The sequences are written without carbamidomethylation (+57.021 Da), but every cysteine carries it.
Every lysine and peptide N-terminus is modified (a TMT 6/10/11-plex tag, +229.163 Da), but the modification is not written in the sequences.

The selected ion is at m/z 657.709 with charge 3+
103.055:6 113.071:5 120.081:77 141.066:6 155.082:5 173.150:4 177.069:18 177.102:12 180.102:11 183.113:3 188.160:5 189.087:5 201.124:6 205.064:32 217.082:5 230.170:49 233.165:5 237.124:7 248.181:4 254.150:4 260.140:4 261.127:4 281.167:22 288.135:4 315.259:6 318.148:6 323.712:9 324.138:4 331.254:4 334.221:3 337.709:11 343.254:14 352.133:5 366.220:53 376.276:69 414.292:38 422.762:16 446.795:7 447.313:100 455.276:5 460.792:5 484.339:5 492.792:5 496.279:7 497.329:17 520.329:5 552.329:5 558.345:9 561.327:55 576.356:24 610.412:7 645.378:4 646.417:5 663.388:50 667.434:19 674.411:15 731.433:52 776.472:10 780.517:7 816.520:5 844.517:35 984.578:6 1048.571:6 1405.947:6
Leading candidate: LAM(+15.99)IGLM(+15.99)GFLSEAK, very high, 99%
Formula: C83[13C]8H153N17[15N]2O24S2
Monoisotopic mass: 1970.0986 Da
Share of listed intensity explained: 75%
Backbone bonds with an ion: 12 of 13
Protein's organism: Emiliania huxleyi
Observed mass: 1970.105 Da
Fragment ions:
m/z 376.276: y1 +K
m/z 447.313: y2 +A
m/z 576.356: y3 +E
m/z 663.388: y4 +S
m/z 776.472: y5 +L
m/z 343.254: b1 +L
m/z 414.292: b2 +A
m/z 561.327: b3 +M(+15.99)
m/z 674.411: b4 +I
m/z 731.433: b5 +G
m/z 844.517: b6 +L
m/z 1048.571: b8 +M(+15.99)G
m/z 558.345: y3-H2O
m/z 645.378: y4-H2O
m/z 497.329: b3-CH4SO
m/z 610.412: b4-CH4SO
m/z 667.434: b5-CH4SO
m/z 780.517: b6-CH4SO
m/z 984.578: b8-CH4SO
m/z 315.259: a1
m/z 646.417: a4
m/z 816.520: a6
m/z 177.069: internal M(+15.99)G-CO
m/z 183.113: internal LS-H2O
m/z 189.087: internal SE-CO
m/z 201.124: internal LS
m/z 205.064: internal M(+15.99)G
m/z 217.082: internal SE
m/z 261.127: internal M(+15.99)I
m/z 318.148: internal M(+15.99)IG
m/z 352.133: internal M(+15.99)GF
m/z 120.081: imm. F
m/z 230.170: whole tag

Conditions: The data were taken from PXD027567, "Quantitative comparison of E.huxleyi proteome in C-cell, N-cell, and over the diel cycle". The sample is from Emiliania huxleyi. The digesting enzyme was trypsin. Which instrument and fragmentation? Q Exactive HF and HCD.